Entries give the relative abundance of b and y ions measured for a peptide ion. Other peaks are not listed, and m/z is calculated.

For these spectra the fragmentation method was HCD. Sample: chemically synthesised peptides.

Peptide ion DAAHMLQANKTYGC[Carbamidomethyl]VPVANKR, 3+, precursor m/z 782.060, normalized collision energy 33
175.1190 34 y1
187.0713 10 b2
258.1085 3 b3
342.7112 7 y6^2
395.1674 32 b4
417.2568 3 y3
488.2939 9 y4
526.2078 19 b5
587.3624 7 y5
591.2902 9 b11^2
639.2919 18 b6
684.4152 100 y6
696.8745 4 y12^2
701.3326 6 b13^2
753.8959 4 y13^2
767.3505 16 b7
783.4835 14 y7
789.4145 5 y14^2
838.3876 13 b8
909.9858 11 y16^2
943.5142 10 y8
952.4305 7 b9
975.5060 10 y17^2
1000.5356 29 y9
1044.0355 5 y18^2
1163.5990 25 y10
1264.6467 13 y11

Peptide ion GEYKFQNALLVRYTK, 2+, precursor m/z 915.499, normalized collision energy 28
147.1128 7 y1
187.0713 8 b2
248.1605 5 y2
350.1347 12 b3
411.2238 15 y3
478.2296 12 b4
567.3250 45 y4
603.3537 7 y10^2
625.2980 40 b5
666.3933 29 y5
676.8879 15 y11^2
710.3908 13 b12^2
740.9354 56 y12^2
753.3566 25 b6
779.4774 40 y6
791.9225 13 b13^2
822.4670 87 y13^2
842.4463 25 b14^2
867.3995 9 b7
886.9883 10 y14^2
892.5615 32 y7
938.4366 10 b8
963.5986 35 y8
1051.5208 10 b9
1077.6415 63 y9
1164.6047 7 b10
1205.7001 75 y10
1263.6732 14 b11
1352.7686 100 y11
1480.8634 10 y12

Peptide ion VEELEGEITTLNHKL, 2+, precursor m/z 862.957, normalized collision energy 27
229.1183 63 b2
260.1969 21 y2
358.1609 88 b3
397.2558 19 y3
471.2449 28 b4
511.2987 28 y4
563.3168 5 y10^2
600.2875 16 b5
624.3828 17 y5
627.8381 8 y11^2
657.3090 11 b6
684.3801 28 y12^2
725.4304 22 y6
748.9014 41 y13^2
786.3516 20 b7
797.4096 8 b14^2
813.4227 17 y14^2
826.4781 60 y7
899.4357 10 b8
939.5622 36 y8
1068.6047 15 y9
1101.5310 3 b10
1125.6262 100 y10
1254.6688 74 y11
1367.7529 28 y12
1465.7169 7 b13
1496.7955 18 y13

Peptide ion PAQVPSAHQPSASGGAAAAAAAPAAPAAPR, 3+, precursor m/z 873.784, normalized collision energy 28
169.0972 4 b2
175.1190 1 y1
272.1717 4 y2
297.1557 22 b3
375.7165 9 y8^2
396.2242 15 b4
411.2350 3 y9^2
511.2987 11 y5
580.3090 1 b6
582.3358 4 y6
586.2964 2 b12^2
651.3461 1 b7
653.3729 3 y7
686.8339 4 b15^2
722.3524 19 b16^2
750.4257 100 y8
757.8710 29 b17^2
788.4050 3 b8
793.3895 31 b18^2
821.4628 31 y9
828.9081 30 b19^2
852.4448 3 y21^2
864.4266 32 b20^2
892.4999 30 y10
899.9452 22 b21^2
916.4636 7 b9
916.4741 7 y22^2
935.4637 11 b22^2
963.5370 25 y11
983.9901 1 b23^2
1019.5087 2 b24^2
1034.5741 16 y12
1100.5483 2 b11
1103.5536 1 b26^2
1105.6113 8 y13
1112.5646 8 y26^2
1171.5854 3 b12
1176.6484 3 y14
1258.6174 2 b13
1514.7346 2 b17

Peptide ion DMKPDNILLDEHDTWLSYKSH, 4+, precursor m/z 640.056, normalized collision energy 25
156.0768 13 y1
243.1088 16 y2
247.0747 3 b2
267.6372 2 y4^2
311.1532 12 y5^2
351.1498 6 b6^2
367.6952 9 y6^2
371.2037 10 y3
375.1697 3 b3
407.6918 8 b7^2
425.2035 3 y10^3
460.7349 1 y7^2
464.2339 7 b8^2
468.2177 6 y11^3
506.5600 3 y12^3
520.7759 1 b9^2
534.2671 15 y4
544.2547 11 y13^3
568.7722 4 y9^2
578.2894 1 b10^2
581.9494 12 y14^3
587.2494 3 b5
608.6138 1 b15^3
619.6441 3 y15^3
621.2991 57 y5
637.3016 16 y10^2
646.3085 1 b16^3
675.3192 2 b17^3
696.0007 1 y17^3
701.2923 52 b6
701.8229 13 y11^2
728.3516 54 y18^3
729.6736 3 b18^3
734.3832 15 y6
759.3364 46 y12^2
768.8536 4 b13^2
771.0500 10 y19^3
772.3719 2 b19^3
801.3826 2 b20^3
814.3763 57 b7
815.8784 100 y13^2
819.3774 20 b14^2
872.4205 51 y14^2
912.4171 23 b15^2
920.4625 4 y7
927.4604 12 b8
928.9625 3 y15^2
968.9591 3 b16^2
985.9839 3 y16^2
1012.4751 1 b17^2
1021.5101 5 y8
1040.5444 1 b9
1043.4974 3 y17^2
1136.5371 4 y9
1155.5714 2 b10
1273.5961 1 y10

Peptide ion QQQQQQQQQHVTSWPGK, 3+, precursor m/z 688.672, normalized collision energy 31
147.1128 16 y1
204.1343 13 y2
257.1244 29 b2
301.1870 100 y3
385.1830 15 b3
456.2403 7 y8^2
487.2664 8 y4
513.2416 5 b4
574.2984 4 y5
584.2989 5 y10^2
641.3002 2 b5
648.3282 7 y11^2
675.3461 14 y6
695.3345 3 b11^2
712.3575 10 y12^2
769.3588 2 b6
774.4145 9 y7
776.3868 7 y13^2
840.4161 5 y14^2
882.4141 2 b14^2
904.4454 5 y15^2
911.4734 10 y8
1039.5320 4 y9
1167.5906 3 y10

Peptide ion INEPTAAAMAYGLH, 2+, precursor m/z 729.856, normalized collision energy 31
156.0768 100 y1
228.1343 95 b2
269.1608 12 y2
326.1823 30 y3
357.1768 47 b3
489.2456 26 y4
551.7711 61 y11^2
560.2827 33 y5
626.3144 6 b6
691.3232 37 y6
762.3604 50 y7
833.3975 53 y8
904.4346 34 y9
1005.4822 24 y10
1102.5350 96 y11
1231.5776 14 y12

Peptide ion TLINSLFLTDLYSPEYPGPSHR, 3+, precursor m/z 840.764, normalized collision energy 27
175.1190 9 y1
215.1390 5 b2
325.6721 19 y6^2
407.2037 5 y7^2
496.2627 8 y4
520.2514 40 y9^2
529.2980 14 b5
553.2841 7 y5
563.7675 17 y10^2
642.3821 15 b6
645.2991 7 y11^2
650.3369 100 y6
701.8411 7 y12^2
759.3546 10 y13^2
789.4505 7 b7
809.8784 27 y14^2
813.4002 25 y7
866.4205 39 y15^2
902.5346 4 b8
939.9547 86 y16^2
942.4428 6 y8
996.4967 29 y17^2
1039.4956 88 y9
1118.6093 6 b10
1126.5276 56 y10
1289.5909 31 y11
1402.6750 10 y12
1517.7019 6 y13
1618.7496 8 y14